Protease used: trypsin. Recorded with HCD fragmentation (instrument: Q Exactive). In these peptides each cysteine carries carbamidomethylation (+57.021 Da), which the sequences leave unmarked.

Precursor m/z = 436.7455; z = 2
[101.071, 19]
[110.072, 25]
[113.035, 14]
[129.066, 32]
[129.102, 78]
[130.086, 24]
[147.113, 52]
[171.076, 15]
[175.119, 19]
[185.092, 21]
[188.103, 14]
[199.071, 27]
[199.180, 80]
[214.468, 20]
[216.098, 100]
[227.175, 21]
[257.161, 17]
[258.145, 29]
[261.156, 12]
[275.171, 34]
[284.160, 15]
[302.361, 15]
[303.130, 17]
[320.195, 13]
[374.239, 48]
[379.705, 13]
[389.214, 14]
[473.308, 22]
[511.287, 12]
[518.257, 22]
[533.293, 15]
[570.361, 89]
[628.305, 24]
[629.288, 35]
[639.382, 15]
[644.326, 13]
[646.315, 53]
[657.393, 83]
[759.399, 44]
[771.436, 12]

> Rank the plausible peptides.
  TNSPVVQK, probability 0.99

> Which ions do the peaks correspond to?
| m/z | ion |
|---|---|
| 101.071 | imm(Q) |
| 129.102 | y1-H2O |
| 130.086 | y1-NH3 |
| 147.113 | y1 |
| 185.092 | internal SP |
| 188.103 | a2 |
| 199.071 | b2-NH3 |
| 216.098 | b2 |
| 257.161 | y2-H2O |
| 258.145 | y2-NH3 |
| 275.171 | y2 |
| 284.160 | internal SPV |
| 303.130 | b3 |
| 320.195 | y6-H2O^2 |
| 374.239 | y3 |
| 473.308 | y4 |
| 570.361 | y5 |
| 639.382 | y6-H2O |
| 657.393 | y6 |
| 771.436 | y7 |

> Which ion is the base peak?
What appears at m/z 216.098 is b2, namely the first 2 residues (TN), charge 1+.

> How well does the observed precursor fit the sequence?
The theoretical m/z is 436.7454, which gives an error of +0.1 ppm.

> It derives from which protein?
Enhanced entry protein EnhC (JBJ86_00680, A0AAN5SZC6), residues 439 to 446.